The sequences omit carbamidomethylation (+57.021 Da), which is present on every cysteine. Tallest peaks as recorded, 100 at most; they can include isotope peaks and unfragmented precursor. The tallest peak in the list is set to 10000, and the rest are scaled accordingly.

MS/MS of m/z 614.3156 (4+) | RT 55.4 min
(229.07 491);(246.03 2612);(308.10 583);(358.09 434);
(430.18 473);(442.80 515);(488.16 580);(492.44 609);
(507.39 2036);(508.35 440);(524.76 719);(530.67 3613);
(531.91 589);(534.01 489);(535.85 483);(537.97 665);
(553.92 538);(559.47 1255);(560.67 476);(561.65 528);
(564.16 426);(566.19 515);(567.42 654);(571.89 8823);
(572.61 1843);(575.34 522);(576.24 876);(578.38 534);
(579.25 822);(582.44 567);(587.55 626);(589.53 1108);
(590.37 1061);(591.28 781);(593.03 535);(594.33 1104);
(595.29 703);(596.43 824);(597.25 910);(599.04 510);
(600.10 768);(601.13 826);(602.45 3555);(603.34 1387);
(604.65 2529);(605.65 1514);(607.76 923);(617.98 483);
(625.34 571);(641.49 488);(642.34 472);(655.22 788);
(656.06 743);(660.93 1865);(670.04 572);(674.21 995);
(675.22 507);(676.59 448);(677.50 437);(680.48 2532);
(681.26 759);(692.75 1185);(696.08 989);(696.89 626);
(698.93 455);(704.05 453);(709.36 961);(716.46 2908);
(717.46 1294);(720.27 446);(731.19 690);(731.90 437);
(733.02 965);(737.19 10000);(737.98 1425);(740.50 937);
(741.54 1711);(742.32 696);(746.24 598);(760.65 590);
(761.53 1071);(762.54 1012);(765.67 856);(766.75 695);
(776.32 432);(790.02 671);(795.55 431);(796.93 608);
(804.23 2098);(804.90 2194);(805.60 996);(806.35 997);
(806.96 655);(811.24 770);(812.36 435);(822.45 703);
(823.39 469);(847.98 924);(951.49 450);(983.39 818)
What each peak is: y2 246.03 | b3 308.10 | y6 674.21 | y6 isotope 675.22 | b13(2+) 709.36 | b20(3+) 737.19 | y13(2+) 740.50 | b18(2+) 983.39
Candidates, best first:
- VAHALCSHVDQAQLLHALEDAR (secure, 99%)
Calculated monoisotopic mass: 2453.2234 Da; Precursor error: +4.0 ppm; Matched intensity: 16%; Bond coverage: 6 of 21; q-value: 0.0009

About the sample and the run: Digestion protease: trypsin. Fragmentation = CID. Low-resolution MS/MS; allow 0.5 m/z on fragment masses.